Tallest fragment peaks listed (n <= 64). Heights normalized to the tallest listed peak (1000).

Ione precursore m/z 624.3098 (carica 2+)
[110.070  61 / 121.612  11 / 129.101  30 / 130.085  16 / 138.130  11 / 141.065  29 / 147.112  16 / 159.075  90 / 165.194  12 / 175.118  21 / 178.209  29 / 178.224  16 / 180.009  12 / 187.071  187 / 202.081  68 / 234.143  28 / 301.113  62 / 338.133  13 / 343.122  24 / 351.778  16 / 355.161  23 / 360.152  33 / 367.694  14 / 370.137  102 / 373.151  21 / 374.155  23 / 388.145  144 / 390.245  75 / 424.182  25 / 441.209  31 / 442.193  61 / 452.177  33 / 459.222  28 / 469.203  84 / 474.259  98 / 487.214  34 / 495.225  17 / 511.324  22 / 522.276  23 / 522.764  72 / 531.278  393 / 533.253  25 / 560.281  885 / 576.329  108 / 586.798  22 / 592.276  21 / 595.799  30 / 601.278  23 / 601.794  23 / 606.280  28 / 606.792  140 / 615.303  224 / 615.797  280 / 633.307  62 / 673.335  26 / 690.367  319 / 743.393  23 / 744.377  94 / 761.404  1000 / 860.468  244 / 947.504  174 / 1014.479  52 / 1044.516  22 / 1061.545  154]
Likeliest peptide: GENSVANWRSK
Certainty: 99%
Also possible: nothing close
Error: -0.3 ppm | Explained intensity: 72% | Residues the ladder does not order: none
Fragment assignments: 761.40 y6, 531.28 y9^2+, 690.37 y5, 615.80 precursor-NH3^2+, 860.47 y7, 615.30 precursor-H2O^2+, 187.07 b2, 947.50 y8, 1061.55 y9, 388.15 b4, 576.33 y4, 370.14 b4-H2O, 474.26 y8^2+, 744.38 y6-NH3, 159.08 a2, 469.20 b5-H2O, 390.25 y3, 522.76 y9-NH3^2+, 202.08 int. NS, 301.11 b3, 1014.48 b9, 487.21 b5, 360.15 a4, 595.80 y10^2+, 129.10 y1-H2O, 234.14 y2, 459.22 a5, 673.34 y5-NH3, 743.39 y6-H2O, 522.28 y9-H2O^2+, 1044.52 y9-NH3, 586.80 y10-H2O^2+, 147.11 y1, 130.09 y1-NH3

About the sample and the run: Sample details: run type: standard; material: synthetic tryptic peptide pool. MS/MS on Orbitrap Fusion ETD, fragmentation by HCD. Sample: chemically synthesised peptides.